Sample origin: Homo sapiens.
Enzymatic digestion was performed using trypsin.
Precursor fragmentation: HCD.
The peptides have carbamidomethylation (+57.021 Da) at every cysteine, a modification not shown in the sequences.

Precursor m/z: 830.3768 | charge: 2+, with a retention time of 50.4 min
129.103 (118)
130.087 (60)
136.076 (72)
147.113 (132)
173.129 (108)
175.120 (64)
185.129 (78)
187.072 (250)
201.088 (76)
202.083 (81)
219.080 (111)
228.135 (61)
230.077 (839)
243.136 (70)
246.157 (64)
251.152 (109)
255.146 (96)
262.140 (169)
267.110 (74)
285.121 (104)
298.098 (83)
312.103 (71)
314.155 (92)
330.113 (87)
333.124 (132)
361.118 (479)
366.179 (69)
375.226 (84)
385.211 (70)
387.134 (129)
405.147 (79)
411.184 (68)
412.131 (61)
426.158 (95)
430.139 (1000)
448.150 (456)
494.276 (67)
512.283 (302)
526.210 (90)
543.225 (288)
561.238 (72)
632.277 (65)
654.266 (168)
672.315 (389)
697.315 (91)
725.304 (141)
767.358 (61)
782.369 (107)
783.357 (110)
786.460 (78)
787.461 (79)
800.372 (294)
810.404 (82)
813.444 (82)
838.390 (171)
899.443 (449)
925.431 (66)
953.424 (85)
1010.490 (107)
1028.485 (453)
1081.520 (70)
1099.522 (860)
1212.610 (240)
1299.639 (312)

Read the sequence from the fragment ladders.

Precursor neutral mass is 1658.739 Da (m/z 830.3768, charge state 2+).

Starting from water plus a proton (19.018), the y series reads from the C-terminus:
y1 147.113: +128.095 = K
y2 262.140: +115.027 = D
y3 375.226: +113.086 = L/I
y4 512.283: +137.057 = H
y5 672.315: +160.032 = C(+57.02)
y6 800.372: +128.057 = Q
y7 899.443: +99.071 = V
y8 1028.485: +129.042 = E
y9 1099.522: +71.037 = A
y10 1212.610: +113.088 = L/I
y11 1299.639: +87.029 = S
Spacing between the final y ion and MH+: 360.11 = residues not identified by this step

b-ion series, N-terminus onward, starting at 1.007 (a proton):
b2 230.077: +229.070 = possibly D + N (order not shown)
b3 361.118: +131.041 = M
b4 448.150: +87.032 = S
b5 561.238: +113.088 = L/I
b6 632.277: +71.039 = A

The steps fix {229.070}MSLAEVQCHLDK, where a mass stands for residues that they leave open. Mass does not tell L from I, so L stands for either.

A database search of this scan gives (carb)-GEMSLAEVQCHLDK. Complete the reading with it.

The gap of 229.070 is (carb)-GE, calculated 229.070.
Peptide mass: 1658.739 Da (calculated).

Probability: 99%
Annotated peaks: y1-H2O (129.103) | y1-NH3 (130.087) | y1 (147.113) | internal-LA (185.129) | internal-AE (201.088) | a2 (202.083) | internal-MS (219.080) | internal-VQ (228.135) | b2 (230.077) | internal-HL (251.152) | y2 (262.140) | internal-CH (298.098) | a3 (333.124) | b3 (361.118) | internal-HLD (366.179) | y3 (375.226) | internal-CHL (411.184) | internal-QCH (426.158) | b4-H2O (430.139) | b4 (448.150) | y4-H2O (494.276) | y4 (512.283) | internal-CHLD (526.210) | b5-H2O (543.225) | b5 (561.238) | b6 (632.277) | y5 (672.315) | y6-H2O (782.369) | y6 (800.372) | y7 (899.443) | y8 (1028.485) | y9-H2O (1081.520) | y9 (1099.522) | y10 (1212.610) | y11 (1299.639)